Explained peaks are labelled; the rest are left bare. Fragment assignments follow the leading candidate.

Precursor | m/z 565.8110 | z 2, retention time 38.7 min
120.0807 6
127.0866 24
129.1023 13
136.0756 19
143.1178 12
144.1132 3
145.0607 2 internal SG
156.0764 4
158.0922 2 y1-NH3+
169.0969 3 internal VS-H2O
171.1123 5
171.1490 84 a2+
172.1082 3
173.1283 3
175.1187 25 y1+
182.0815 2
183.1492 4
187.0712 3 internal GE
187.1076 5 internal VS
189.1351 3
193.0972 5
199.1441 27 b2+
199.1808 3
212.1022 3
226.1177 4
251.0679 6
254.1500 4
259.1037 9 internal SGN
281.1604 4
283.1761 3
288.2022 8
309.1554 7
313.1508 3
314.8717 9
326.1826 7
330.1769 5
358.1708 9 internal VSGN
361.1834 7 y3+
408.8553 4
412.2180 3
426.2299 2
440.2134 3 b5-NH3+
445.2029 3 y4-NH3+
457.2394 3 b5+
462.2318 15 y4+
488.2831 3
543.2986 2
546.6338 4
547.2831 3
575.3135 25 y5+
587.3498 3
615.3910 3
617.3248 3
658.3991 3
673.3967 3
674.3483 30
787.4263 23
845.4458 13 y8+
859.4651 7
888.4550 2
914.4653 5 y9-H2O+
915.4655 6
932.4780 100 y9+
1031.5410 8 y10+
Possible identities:
- VVSGNVLTGER - 0.99
Modifications: none
Molecular formula: C47H83N15O17
Share of listed intensity explained: 56%
Protein match: Na(+)-translocating NADH-quinone reductase subunit A (nqrA, A0A918Q0R4)
Stretches of unproven order: G4-N5, G9-E10

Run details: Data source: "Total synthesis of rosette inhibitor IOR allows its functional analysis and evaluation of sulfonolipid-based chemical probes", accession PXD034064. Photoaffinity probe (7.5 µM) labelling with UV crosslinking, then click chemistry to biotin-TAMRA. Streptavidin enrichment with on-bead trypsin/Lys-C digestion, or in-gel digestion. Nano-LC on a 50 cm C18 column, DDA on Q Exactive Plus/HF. Protease for the digest: trypsin.